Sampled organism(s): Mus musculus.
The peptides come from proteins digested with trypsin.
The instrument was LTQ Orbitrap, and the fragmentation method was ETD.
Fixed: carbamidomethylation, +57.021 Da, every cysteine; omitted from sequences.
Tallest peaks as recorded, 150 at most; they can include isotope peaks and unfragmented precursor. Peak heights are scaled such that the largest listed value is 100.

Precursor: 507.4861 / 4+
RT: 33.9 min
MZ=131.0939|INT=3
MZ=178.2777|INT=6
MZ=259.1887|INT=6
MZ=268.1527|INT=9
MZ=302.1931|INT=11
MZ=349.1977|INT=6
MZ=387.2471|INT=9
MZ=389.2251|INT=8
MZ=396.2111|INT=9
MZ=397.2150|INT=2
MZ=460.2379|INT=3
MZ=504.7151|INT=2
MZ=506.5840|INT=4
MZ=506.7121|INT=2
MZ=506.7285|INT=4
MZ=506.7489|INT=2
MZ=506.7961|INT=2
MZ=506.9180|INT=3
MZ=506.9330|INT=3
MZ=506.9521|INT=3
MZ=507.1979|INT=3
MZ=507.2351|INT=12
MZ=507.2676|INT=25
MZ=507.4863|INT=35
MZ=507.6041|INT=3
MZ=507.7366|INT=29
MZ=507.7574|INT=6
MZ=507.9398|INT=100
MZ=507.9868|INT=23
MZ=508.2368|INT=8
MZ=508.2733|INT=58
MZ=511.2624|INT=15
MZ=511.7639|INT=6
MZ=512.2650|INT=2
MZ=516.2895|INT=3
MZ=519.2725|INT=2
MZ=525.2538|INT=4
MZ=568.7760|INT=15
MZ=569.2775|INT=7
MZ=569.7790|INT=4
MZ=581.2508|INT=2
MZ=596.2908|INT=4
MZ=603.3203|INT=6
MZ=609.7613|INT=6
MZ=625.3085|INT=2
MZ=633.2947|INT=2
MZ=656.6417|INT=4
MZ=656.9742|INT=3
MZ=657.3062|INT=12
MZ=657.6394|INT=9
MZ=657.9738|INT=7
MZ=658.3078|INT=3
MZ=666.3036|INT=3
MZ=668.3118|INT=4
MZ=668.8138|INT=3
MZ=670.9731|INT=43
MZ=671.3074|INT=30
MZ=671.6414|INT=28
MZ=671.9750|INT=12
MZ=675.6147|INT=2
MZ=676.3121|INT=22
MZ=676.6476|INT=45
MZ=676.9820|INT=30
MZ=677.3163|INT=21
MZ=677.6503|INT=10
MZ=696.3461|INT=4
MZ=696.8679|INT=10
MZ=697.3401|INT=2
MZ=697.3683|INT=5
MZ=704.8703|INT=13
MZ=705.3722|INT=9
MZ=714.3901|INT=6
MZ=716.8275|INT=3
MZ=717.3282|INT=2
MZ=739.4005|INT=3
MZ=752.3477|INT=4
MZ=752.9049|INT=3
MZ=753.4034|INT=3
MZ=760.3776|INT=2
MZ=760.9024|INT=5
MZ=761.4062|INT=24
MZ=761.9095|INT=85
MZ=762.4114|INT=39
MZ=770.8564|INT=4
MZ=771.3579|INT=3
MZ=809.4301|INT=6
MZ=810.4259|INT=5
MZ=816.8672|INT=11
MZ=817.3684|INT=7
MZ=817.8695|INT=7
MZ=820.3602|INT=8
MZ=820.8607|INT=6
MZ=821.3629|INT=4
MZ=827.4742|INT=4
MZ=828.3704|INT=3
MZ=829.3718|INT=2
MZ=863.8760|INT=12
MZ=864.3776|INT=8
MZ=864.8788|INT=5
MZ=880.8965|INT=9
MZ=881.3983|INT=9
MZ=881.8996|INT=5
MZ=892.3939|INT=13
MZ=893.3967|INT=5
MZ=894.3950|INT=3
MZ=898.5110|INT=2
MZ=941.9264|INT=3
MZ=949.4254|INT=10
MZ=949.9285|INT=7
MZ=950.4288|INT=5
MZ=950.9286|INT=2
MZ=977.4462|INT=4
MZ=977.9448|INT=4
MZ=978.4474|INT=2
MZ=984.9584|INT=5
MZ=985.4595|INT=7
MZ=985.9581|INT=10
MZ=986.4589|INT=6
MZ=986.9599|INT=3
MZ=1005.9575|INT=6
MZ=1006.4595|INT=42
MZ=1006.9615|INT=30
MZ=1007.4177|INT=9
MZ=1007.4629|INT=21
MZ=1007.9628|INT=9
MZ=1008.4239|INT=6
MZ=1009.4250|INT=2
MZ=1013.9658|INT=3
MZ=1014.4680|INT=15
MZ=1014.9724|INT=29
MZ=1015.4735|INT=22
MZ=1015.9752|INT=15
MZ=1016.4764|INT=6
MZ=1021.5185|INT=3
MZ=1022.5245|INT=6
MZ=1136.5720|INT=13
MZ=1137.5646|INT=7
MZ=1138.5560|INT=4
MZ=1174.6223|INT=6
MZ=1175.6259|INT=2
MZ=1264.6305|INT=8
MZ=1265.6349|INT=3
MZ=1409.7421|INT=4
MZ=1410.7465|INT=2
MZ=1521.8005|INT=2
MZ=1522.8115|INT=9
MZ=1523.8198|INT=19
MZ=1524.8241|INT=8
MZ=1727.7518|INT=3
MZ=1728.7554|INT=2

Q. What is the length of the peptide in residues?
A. It has 18 residues.

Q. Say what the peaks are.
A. 131.09 = z1 | 268.15 = z2 | 302.19 = c2 | 389.23 = c3 | 396.21 = z3 | 397.22 = z3+i | 507.49 = prec(4+) | 507.74 = prec(4+)+i | 507.99 = prec(4+)+2i | 508.24 = prec(4+)+3i | 511.26 = z10(2+) | 511.76 = z10(2+)+i | 512.27 = z10(2+)+2i | 525.25 = z4 | 568.78 = z11(2+) | 569.28 = z11(2+)+i | 569.78 = z11(2+)+2i | 581.25 = c10(2+) | 596.29 = z5 | 603.32 = c5 | 609.76 = c11(2+) | 633.29 = z12(2+) | 676.31 = prec(3+) | 676.65 = prec(3+)+i | 676.98 = prec(3+)+2i | 677.32 = prec(3+)+3i | 697.34 = z6 | 716.83 = c13(2+) | 717.33 = c13(2+)+i | 752.35 = c14(2+) | 816.87 = c15(2+) | 817.37 = c15(2+)+i | 817.87 = c15(2+)+2i | 820.36 = z15(2+) | 820.86 = z15(2+)+i | 821.36 = z15(2+)+2i | 863.88 = z16(2+) | 864.38 = z16(2+)+i | 864.88 = z16(2+)+2i | 880.90 = c16(2+) | 881.40 = c16(2+)+i | 881.90 = c16(2+)+2i | 892.39 = c7 | 893.40 = c7+i | 894.40 = c7+2i | 941.93 = z17(2+) | 949.43 = c17(2+) | 949.93 = c17(2+)+i | 950.43 = c17(2+)+2i | 950.93 = c17(2+)+3i | 1013.97 = prec(2+) | 1021.52 = z10 | 1022.52 = z10+H | 1727.75 = z16+H | 1728.76 = z16+H+i

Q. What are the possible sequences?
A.
#1 QRSDVCEDGPGLTAEQHK	very strong

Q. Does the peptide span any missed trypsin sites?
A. The enzyme failed to cut after R2, giving a count of 1.

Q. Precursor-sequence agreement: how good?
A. The calculated value is m/z 507.4866, and the resulting error is -1.0 ppm.

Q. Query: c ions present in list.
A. c2, c3, c5, c7, c10, c11, c13, c14, c15, c16 and c17.